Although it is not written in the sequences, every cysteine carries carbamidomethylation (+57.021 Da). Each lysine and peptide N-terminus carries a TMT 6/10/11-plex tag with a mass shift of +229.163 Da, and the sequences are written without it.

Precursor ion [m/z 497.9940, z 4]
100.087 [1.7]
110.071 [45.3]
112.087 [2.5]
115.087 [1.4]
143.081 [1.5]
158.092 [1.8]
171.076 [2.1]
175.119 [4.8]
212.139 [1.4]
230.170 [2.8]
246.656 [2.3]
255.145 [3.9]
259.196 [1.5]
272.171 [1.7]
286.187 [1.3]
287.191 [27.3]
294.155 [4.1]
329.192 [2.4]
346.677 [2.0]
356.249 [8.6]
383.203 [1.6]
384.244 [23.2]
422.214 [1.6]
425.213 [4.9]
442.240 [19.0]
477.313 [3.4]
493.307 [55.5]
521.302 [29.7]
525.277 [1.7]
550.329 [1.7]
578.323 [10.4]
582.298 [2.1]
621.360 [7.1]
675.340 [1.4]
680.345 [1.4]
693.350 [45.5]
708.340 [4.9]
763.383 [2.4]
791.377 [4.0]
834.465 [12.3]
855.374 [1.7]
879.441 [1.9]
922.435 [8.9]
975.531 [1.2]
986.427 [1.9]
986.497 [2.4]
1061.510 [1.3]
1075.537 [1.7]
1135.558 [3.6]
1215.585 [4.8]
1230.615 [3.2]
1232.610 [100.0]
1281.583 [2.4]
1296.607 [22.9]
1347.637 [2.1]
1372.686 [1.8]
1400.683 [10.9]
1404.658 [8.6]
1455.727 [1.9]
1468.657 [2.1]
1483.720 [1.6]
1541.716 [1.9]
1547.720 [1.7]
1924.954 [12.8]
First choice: GPHGDPGRP(+15.99)GGP(+15.99)GM(+15.99)P(+15.99)GPR
Confidence: 0.70
Observed mass: 1987.947 Da
Assignments: 110.071 imm(H) | 112.087 imm(R-NH3) | 143.081 int(P(+15.99)G-CO) | 158.092 y1-NH3 | 171.076 int(P(+15.99)G) | 175.119 y1 | 230.170 cleaved tag | 255.145 y2-NH3 | 259.196 a1 | 272.171 y2 | 287.191 b1 | 329.192 y3 | 356.249 a2 | 384.244 b2 | 425.213 y4-NH3 | 442.240 y4 | 493.307 a3 | 521.302 b3 | 525.277 y5-CH4SO | 550.329 a4 | 578.323 b4 | 582.298 y6-CH4SO | 675.340 b5-H2O | 693.350 b5 | 922.435 y10-CH4SO | 986.427 y10 | 986.497 b8-NH3 | 1135.558 y12-CH4SO | 1230.615 b11 | 1232.610 y13-CH4SO | 1296.607 y13 | 1347.637 y14-CH4SO | 1372.686 a13 | 1400.683 b13 | 1404.658 y15-CH4SO | 1468.657 y15 | 1483.720 b14-CH4SO | 1541.716 y16-CH4SO | 1547.720 b14

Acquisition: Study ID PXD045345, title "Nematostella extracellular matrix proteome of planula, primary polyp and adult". Source organism: Nematostella vectensis. The sample: material: decellularized mesoglea (extracellular matrix). Cleavage enzyme: trypsin. The data come from Q Exactive.